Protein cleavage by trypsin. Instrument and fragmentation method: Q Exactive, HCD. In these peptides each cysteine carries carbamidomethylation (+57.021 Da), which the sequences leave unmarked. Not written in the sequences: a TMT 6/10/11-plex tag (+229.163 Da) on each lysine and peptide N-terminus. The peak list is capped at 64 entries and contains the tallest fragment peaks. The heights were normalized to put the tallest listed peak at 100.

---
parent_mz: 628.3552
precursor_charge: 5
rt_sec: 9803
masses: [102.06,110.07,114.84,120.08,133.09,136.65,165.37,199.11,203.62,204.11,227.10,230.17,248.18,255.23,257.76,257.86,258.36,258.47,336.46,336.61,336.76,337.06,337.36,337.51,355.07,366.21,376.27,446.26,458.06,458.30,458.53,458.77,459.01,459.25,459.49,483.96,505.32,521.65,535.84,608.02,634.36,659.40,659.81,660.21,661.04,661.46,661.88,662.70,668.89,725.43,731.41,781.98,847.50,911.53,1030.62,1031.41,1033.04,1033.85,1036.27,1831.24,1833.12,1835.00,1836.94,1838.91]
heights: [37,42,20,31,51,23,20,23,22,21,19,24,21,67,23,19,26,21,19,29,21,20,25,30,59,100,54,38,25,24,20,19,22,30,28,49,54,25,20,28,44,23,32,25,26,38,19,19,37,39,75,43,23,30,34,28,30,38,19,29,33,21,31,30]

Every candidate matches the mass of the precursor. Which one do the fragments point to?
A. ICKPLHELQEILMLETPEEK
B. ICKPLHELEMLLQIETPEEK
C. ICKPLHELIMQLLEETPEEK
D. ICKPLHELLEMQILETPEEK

C = ICKPLHELIMQLLEETPEEK.

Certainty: firm, 99%
Explained peaks:
ion	m/z
y1 +K	376.27
y2 +E	505.32
y3 +E	634.36
y4 +P	731.41
y4^2	366.21
b5^2	535.84
b7^2 +HE	668.89
b7^3	446.26
b8^2 +L	725.43
b8^3	483.96
b9^2 +I	781.98
b9^3	521.65
b10^2 +M	847.50
b11^2 +Q	911.53
b11^3	608.02
E immonium	102.06
H immonium	110.07
cleaved tag	230.17